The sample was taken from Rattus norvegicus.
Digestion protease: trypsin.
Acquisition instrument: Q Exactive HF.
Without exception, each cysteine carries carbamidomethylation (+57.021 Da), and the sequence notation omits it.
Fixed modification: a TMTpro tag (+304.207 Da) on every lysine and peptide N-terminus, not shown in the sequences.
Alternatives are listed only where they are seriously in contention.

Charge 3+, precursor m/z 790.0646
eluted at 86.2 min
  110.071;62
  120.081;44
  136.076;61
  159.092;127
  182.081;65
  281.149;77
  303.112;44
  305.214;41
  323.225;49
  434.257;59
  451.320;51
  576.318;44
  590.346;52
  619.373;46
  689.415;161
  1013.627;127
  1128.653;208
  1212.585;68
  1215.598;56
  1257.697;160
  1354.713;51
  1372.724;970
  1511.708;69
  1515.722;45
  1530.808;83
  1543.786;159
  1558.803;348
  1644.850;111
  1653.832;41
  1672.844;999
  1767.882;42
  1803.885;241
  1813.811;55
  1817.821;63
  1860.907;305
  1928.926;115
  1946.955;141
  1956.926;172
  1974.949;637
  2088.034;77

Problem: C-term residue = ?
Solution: Y, tyrosine.

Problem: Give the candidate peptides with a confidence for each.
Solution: EFKDEDWNMGNIVY (99%)

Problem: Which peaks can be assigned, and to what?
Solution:
1672.84 → b8
1372.72 → b6
1974.95 → b11
1558.80 → b7
1860.91 → b10
1803.89 → b9
1128.65 → b4
1956.93 → b11-H2O
1257.70 → b5
1946.96 → a11
159.09 → imm. W
1013.63 → b3
1644.85 → a8
1530.81 → a7
2088.03 → b12
281.15 → y2
182.08 → y1
136.08 → imm. Y
434.26 → b1
1354.71 → b6-H2O
120.08 → imm. F
303.11 → internal NMG
305.21 → whole tag

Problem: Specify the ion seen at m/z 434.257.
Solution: The identity of the m/z 434.257 peak is b1: the first residue (E), charge 1+.

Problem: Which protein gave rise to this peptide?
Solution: 1,4-alpha-glucan branching enzyme (Gbe1, A0A0G2JTB2), residues 449 to 462.

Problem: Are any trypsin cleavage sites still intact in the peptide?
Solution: Total missed: 1 (after K3).